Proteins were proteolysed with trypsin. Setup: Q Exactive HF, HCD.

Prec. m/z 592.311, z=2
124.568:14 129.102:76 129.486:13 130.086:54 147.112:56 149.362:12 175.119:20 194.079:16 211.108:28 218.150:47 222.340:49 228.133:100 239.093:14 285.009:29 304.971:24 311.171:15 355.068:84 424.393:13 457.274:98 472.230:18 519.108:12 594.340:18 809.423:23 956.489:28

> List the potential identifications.
VQFSQHPAAAK
P(correct): 0.99
Also possible: none

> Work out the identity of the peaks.
129.102 = y1-H2O, 130.086 = y1-NH3, 147.112 = y1, 211.108 = b2-NH3, 218.150 = y2, 228.133 = b2, 311.171 = PAAA internal, 457.274 = y5, 594.340 = y6, 809.423 = y8, 956.489 = y9

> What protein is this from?
Peptide-N(4)-(N-acetyl-beta-glucosaminyl)asparagine amidase (Ngly1, Q9JI78), residues 120 to 130.